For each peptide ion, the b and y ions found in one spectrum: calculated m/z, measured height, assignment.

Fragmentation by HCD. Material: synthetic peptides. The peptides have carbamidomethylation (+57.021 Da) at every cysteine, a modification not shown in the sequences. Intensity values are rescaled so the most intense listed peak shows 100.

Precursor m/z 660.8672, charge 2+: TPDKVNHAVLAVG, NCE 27
175.108	7	y_2
199.108	2	b_2
246.145	2	y_3
314.135	2	b_3
359.229	3	y_4
396.704	1	b_7^2+
432.222	19	b_8^2+
442.230	1	b_4
481.756	31	b_9^2+
538.298	43	b_10^2+
541.298	1	b_5
573.817	100	b_11^2+
610.343	1	y_12^2+
623.351	40	b_12^2+
792.400	2	b_7
863.437	3	b_8
962.505	7	b_9
1075.589	3	b_10
1146.627	4	b_11

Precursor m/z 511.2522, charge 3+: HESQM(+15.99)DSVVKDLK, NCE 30
147.113	36	y_1
241.603	4	b_4^2+
260.197	100	y_2
267.109	28	b_2
301.697	4	y_5^2+
315.121	15	b_5^2+
354.141	4	b_3
372.634	10	b_6^2+
375.224	12	y_3
394.747	11	y_7^2+
416.151	12	b_7^2+
482.199	29	b_4
503.319	17	y_4
525.779	3	y_9^2+
602.387	41	y_5
629.235	7	b_5
633.324	11	y_11^2+
636.780	90	b_11^2+
693.322	6	b_12^2+
697.845	6	y_12^2+
701.456	19	y_6
744.262	15	b_6
788.488	15	y_7
831.294	13	b_7
903.515	11	y_8
930.362	13	b_8
1029.431	9	b_9
1050.550	1	y_9

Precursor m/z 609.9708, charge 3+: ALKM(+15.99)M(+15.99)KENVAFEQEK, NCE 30
147.113	15	y_1
185.128	20	b_2
276.155	9	y_2
313.223	4	b_3
340.666	4	y_5^2+
368.198	2	b_6^2+
404.214	11	y_3
432.720	15	b_7^2+
460.259	2	b_4
489.741	17	b_8^2+
533.257	22	y_4
539.275	22	b_9^2+
574.794	13	b_10^2+
607.294	4	b_5
611.309	7	y_10^2+
648.328	7	b_11^2+
680.325	67	y_5
684.827	7	y_11^2+
712.849	7	b_12^2+
735.389	2	b_6
751.362	100	y_6
758.345	24	y_12^2+
776.879	2	b_13^2+
822.392	33	y_13^2+
850.430	17	y_7
964.473	17	y_8
1093.516	7	y_9

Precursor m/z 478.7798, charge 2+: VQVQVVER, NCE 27
175.119	5	y_1
228.134	53	b_2
304.162	4	y_2
327.203	8	b_3
365.216	2	y_6^2+
403.230	11	y_3
429.246	4	y_7^2+
455.261	2	b_4
502.298	17	y_4
554.330	1	b_5
630.357	37	y_5
729.425	100	y_6
857.484	6	y_7

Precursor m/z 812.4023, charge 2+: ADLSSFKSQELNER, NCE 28
175.119	15	y_1
300.155	15	b_3
387.187	8	b_4
418.204	8	y_3
502.262	8	y_8^2+
531.289	15	y_4
575.796	15	y_9^2+
619.312	23	y_10^2+
660.331	15	y_5
662.828	38	y_11^2+
719.370	100	y_12^2+
776.884	15	y_13^2+
788.390	23	y_6
875.422	92	y_7
1003.517	46	y_8
1150.585	23	y_9
1237.617	23	y_10
1324.649	15	y_11

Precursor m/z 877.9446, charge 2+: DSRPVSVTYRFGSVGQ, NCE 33
147.076	6	y_1
203.066	2	b_2
204.098	5	y_2
359.167	16	b_3
555.289	1	b_5
581.304	3	b_10^2+
594.288	1	y_6
698.865	1	y_13^2+
726.865	2	b_13^2+
741.389	2	b_7
750.389	2	y_7
776.915	2	y_14^2+
804.910	4	b_15^2+
820.431	100	y_15^2+
842.437	2	b_8
913.453	2	y_8
1005.500	1	b_9
1014.500	5	y_9
1113.569	3	y_10
1200.601	7	y_11
1299.669	1	y_12
1396.722	13	y_13

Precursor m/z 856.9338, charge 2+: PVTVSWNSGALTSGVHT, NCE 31
120.066	17	y_1
197.128	88	b_2
257.124	73	y_2
298.176	100	b_3
356.193	6	y_3
397.245	12	b_4
413.214	17	y_4
484.277	14	b_5
500.246	27	y_5
601.294	29	y_6
714.378	20	y_7
785.415	7	y_8
842.437	14	y_9

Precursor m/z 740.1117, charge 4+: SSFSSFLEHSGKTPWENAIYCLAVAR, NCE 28
175.071	25	b_2
175.119	7	y_1
246.156	5	y_2
265.176	1	y_5^2+
322.140	5	b_3
345.224	13	y_3
409.172	2	b_4
416.262	33	y_4
426.723	8	y_7^2+
483.266	2	y_8^2+
529.346	29	y_5
640.327	2	y_11^2+
641.295	3	b_17^3+
647.807	2	b_12^2+
664.974	4	b_18^3+
689.376	51	y_6
691.683	2	y_18^3+
734.697	2	y_19^3+
746.857	2	b_14^2+
772.392	1	y_20^3+
781.893	5	y_13^2+
821.414	2	y_21^3+
832.417	3	y_14^2+
839.897	2	b_15^2+
850.425	6	y_22^3+
852.440	100	y_7
879.436	23	y_23^3+
904.418	6	b_16^2+
924.975	2	y_16^2+
928.458	23	y_24^3+
957.469	6	y_25^3+
961.439	7	b_17^2+
965.524	26	y_8
968.491	6	y_17^2+
996.958	26	b_18^2+
1022.458	2	b_9
1036.561	7	y_9
1037.020	4	y_18^2+
1053.500	8	b_19^2+
1101.542	3	y_19^2+
1109.490	1	b_10
1135.032	2	b_20^2+
1150.604	7	y_10
1215.047	2	b_21^2+
1279.646	3	y_11
1562.778	2	y_13

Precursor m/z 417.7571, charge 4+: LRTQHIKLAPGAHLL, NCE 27
132.102	11	y_1
245.186	11	y_2
270.192	2	b_2
304.182	100	y_6^2+
318.682	21	b_5^2+
330.878	3	b_8^3+
339.700	2	y_7^2+
354.557	30	b_9^3+
371.240	2	b_3
375.224	10	b_6^2+
382.245	12	y_3
386.908	22	b_10^3+
390.577	1	y_11^3+
405.916	3	b_11^3+
429.595	2	b_12^3+
439.272	23	b_7^2+
453.282	7	y_4
460.290	5	y_9^2+
475.281	38	b_13^3+
495.814	25	b_8^2+
499.299	11	b_4
510.303	38	y_5
512.976	4	b_14^3+
516.832	2	y_10^2+
518.979	10	y_14^3+
531.333	67	b_9^2+
585.361	2	y_11^2+
607.356	41	y_6
608.370	16	b_11^2+
636.358	18	b_5
643.888	41	b_12^2+
678.393	2	y_7
712.418	3	b_13^2+
749.442	14	b_6
877.537	1	b_7